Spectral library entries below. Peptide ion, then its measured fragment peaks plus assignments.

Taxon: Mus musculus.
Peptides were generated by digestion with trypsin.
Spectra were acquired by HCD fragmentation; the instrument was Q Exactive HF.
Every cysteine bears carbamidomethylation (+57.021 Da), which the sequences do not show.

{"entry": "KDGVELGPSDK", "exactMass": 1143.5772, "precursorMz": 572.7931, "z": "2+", "peaks": {"120.080": 4, "127.039": 3, "127.086": 5, "129.065": 2, "129.102": [100, "y1-18"], "130.086": [21, "y1-17"], "133.043": 3, "136.075": 21, "145.060": 2, "147.112": [44, "y1"], "155.081": 4, "157.096": 4, "158.092": 3, "159.076": 3, "171.076": 3, "173.091": 2, "173.128": 4, "175.118": 16, "183.148": 4, "186.123": 3, "187.071": 3, "187.143": 14, "189.086": 5, "197.128": 3, "199.107": 3, "200.138": 4, "201.122": 3, "202.081": 3, "207.112": 4, "209.091": 6, "213.086": 3, "213.158": 3, "215.138": 35, "226.117": [10, "b2-18"], "227.101": [5, "b2-17"], "228.169": 3, "240.132": 4, "244.092": 3, "244.128": [12, "b2"], "244.163": 2, "245.075": 3, "246.180": 30, "251.149": 8, "255.143": 4, "258.107": 4, "258.144": 4, "260.196": 4, "262.138": [11, "y2"], "272.121": [3, "DGV internal"], "283.199": 2, "288.201": 2, "300.117": [4, "PSD internal"], "301.150": [3, "b3"], "328.222": 36, "339.201": 3, "343.208": 6, "349.171": [3, "y3"], "355.196": [3, "LGPS internal"], "357.139": [3, "GPSD internal"], "359.264": 15, "372.222": [3, "a4"], "399.295": 3, "400.218": [3, "b4"], "404.121": 3, "414.230": 3, "419.653": 7, "427.289": 5, "446.223": [13, "y4"], "454.226": 2, "480.621": 3, "485.234": [4, "y5-18"], "503.244": [30, "y5"], "512.230": [2, "b5-17"], "516.227": 5, "528.203": 3, "529.261": [4, "b5"], "555.277": 4, "558.219": 6, "563.785": [7, "parent-18^2"], "564.282": [11, "parent-17^2"], "565.166": 2, "577.265": 5, "614.345": [3, "a6"], "616.328": [13, "y6"], "642.345": [3, "b6"], "674.352": 3, "699.367": [5, "b7"], "727.362": [5, "y7-18"], "745.370": [16, "y7"], "761.265": 4, "775.261": 3, "800.349": 3, "803.401": 4, "844.434": [3, "y8"], "883.447": [3, "b9"], "894.391": 4, "901.460": [26, "y9"], "998.475": [8, "b10"], "1016.486": [39, "y10"], "1026.460": 2}}
Assignment confidence: very strong, 99%

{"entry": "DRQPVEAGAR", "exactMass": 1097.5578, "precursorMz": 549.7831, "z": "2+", "peaks": {"127.086": 2, "129.065": [2, "AG internal"], "129.102": 38, "130.086": 17, "136.075": 4, "141.065": 3, "147.112": 29, "155.081": 2, "157.108": [4, "y1-18"], "158.092": [11, "y1-17"], "159.076": 6, "159.091": 2, "175.118": [31, "y1"], "185.091": 2, "186.123": 2, "187.071": 9, "193.097": 3, "197.127": [2, "PV internal"], "200.139": 3, "203.102": 3, "212.102": 2, "213.086": 3, "229.128": [5, "y2-17"], "230.112": 2, "231.096": 3, "232.139": 25, "255.107": [20, "b2-17"], "272.134": [19, "b2"], "275.206": 5, "286.150": [7, "y3-17"], "298.102": 2, "303.176": [4, "y3"], "314.647": 3, "316.113": 4, "330.140": 2, "340.070": 2, "346.243": 11, "350.191": [5, "y7^2"], "357.187": [3, "y4-17"], "366.139": 2, "372.198": [3, "a3"], "374.213": [23, "y4"], "383.165": [6, "b3-17"], "400.192": [7, "b3"], "405.215": [4, "y8-18^2"], "408.695": 3, "417.699": 7, "426.704": 9, "435.710": 5, "457.275": 9, "475.285": 6, "483.758": [8, "y9-17^2"], "492.271": [100, "y9^2"], "492.722": 5, "499.245": 2, "501.725": 9, "502.217": 4, "503.255": [7, "y5"], "510.731": 15, "511.221": 5, "519.277": 3, "519.734": 11, "528.740": 24, "531.253": 3, "534.227": 2, "536.188": 2, "540.779": [11, "parent-18^2"], "541.273": [19, "parent-17^2"], "546.176": 5, "554.201": 2, "564.185": 8, "582.197": 12, "592.267": 4, "596.315": [4, "b5"], "602.322": [4, "y6"], "610.275": 5, "610.330": 2, "628.285": 7, "675.218": 3, "693.227": 2, "697.360": [5, "a6"], "699.376": [43, "y7"], "706.294": 3, "711.239": 8, "725.355": [19, "b6"], "728.354": 2, "741.371": 3, "796.391": [5, "b7"], "809.423": [5, "y8-18"], "810.410": [8, "y8-17"], "827.434": [17, "y8"], "834.391": 3, "853.411": [8, "b8"], "856.339": 2, "874.351": 3, "879.409": 2, "896.456": [11, "a9"], "924.450": [9, "b9"], "942.460": 4, "952.420": 2}}
Assignment confidence: very strong, 99%